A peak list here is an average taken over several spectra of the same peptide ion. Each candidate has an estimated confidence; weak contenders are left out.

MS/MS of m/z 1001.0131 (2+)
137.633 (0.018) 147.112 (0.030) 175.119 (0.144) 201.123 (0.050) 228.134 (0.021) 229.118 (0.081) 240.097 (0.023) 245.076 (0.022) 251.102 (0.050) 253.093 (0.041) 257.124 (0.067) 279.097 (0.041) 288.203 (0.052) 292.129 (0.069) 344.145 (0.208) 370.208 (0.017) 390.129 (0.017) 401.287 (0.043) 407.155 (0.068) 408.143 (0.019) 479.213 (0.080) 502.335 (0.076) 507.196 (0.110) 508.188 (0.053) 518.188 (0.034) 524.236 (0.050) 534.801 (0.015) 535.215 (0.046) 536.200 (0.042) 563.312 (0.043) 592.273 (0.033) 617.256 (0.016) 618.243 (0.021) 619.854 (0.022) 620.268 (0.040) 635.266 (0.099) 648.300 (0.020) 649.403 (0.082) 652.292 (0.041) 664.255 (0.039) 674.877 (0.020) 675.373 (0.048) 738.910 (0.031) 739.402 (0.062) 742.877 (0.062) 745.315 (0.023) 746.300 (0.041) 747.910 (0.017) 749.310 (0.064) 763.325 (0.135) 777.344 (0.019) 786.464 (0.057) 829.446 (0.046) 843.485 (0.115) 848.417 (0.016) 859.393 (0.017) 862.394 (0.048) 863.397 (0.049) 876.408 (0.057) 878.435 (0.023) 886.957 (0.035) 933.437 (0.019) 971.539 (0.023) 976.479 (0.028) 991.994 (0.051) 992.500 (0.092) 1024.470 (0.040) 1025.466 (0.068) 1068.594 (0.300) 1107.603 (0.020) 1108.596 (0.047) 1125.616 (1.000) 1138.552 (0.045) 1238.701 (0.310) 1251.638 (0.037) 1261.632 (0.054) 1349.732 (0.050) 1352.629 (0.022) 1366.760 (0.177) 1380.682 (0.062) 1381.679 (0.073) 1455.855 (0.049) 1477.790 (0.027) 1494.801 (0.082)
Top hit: VEDYQQIGPQGHFTLLR
Probability correct: 0.99
Could also be: none found
Share of listed intensity explained: 74%
Order not shown by the fragments: V1-E2
Peak annotations:
175.119 y1 +R
288.203 y2 +L
401.287 y3 +L
502.335 y4 +T
649.403 y5 +F
786.464 y6 +H
843.485 y7 +G
971.539 y8 +Q
1068.594 y9 +P
534.801 y9²⁺
1125.616 y10 +G
563.312 y10²⁺
1238.701 y11 +I
619.854 y11²⁺
1366.760 y12 +Q
747.910 y13²⁺ +Q
829.446 y14²⁺ +Y
886.957 y15²⁺ +D
229.118 b2 +VE
344.145 b3 +D
635.266 b5 +YQ
763.325 b6 +Q
876.408 b7 +I
933.437 b8 +G
1352.629 b12
1107.603 y10-H2O
1108.596 y10-NH3
1349.732 y12-NH3
674.877 y12-H2O²⁺
675.373 y12-NH3²⁺
1477.790 y13-NH3
738.910 y13-H2O²⁺
739.402 y13-NH3²⁺
617.256 b5-H2O
618.243 b5-NH3
745.315 b6-H2O
746.300 b6-NH3
848.417 b15-H2O²⁺
201.123 a2
992.500 parent-NH3²⁺
245.076 internal ED
251.102 internal DY-CO
257.124 internal QQ
279.097 internal DY
292.129 internal YQ
370.208 internal QQI
390.129 internal EDY-H2O
407.155 internal DYQ
408.143 internal EDY
535.215 internal DYQQ
536.200 internal EDYQ

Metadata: Species: Escherichia coli. Dissociation method: HCD.